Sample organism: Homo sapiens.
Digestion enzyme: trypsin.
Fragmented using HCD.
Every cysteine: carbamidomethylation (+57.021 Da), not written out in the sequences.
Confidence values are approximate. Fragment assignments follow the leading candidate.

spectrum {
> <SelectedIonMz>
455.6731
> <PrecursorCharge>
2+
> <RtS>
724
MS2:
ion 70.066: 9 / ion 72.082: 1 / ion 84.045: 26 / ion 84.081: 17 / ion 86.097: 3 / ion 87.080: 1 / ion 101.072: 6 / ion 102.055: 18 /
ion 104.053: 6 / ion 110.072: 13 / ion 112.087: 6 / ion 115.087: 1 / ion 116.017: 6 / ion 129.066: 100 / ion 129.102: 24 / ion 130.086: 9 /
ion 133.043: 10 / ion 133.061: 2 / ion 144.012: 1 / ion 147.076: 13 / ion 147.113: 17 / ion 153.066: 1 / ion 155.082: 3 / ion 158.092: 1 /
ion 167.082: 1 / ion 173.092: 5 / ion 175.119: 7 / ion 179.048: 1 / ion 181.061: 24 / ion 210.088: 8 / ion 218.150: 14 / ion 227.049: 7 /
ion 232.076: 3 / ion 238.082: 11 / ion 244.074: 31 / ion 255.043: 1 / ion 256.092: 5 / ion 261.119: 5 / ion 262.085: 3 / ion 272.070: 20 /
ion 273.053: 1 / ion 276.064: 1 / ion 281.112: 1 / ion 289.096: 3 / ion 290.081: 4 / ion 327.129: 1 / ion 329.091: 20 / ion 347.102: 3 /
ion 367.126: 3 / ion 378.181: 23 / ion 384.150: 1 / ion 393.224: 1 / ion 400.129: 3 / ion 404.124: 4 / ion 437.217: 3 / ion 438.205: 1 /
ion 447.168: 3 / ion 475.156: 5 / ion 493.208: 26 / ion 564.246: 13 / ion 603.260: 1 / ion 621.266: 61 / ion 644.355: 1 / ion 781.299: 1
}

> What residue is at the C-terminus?
K (lysine).

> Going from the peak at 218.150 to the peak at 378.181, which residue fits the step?
A residue mass of 160.031, that of cysteine (C) with carbamidomethylation, matches the observed gap of 160.031.

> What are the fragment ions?
y6 621.266
imm. E-H2O 84.045
y4 493.208
y1-H2O 129.102
y3 378.181
b2-H2O 272.070
b3-H2O 329.091
a1 102.055
imm. K-NH3 84.081
y1 147.113
y2 218.150
y5 564.246
imm. C(cam) 133.043
y1-NH3 130.086
internal CGAD 404.124
b2 290.081
a2 262.085
b3 347.102
internal CGA 289.096
b4-H2O 400.129
y6-H2O 603.260
y7 781.299

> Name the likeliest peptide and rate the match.
#1 ECGADCAK	99%

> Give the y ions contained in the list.
y1, y2, y3, y4, y5, y6 and y7.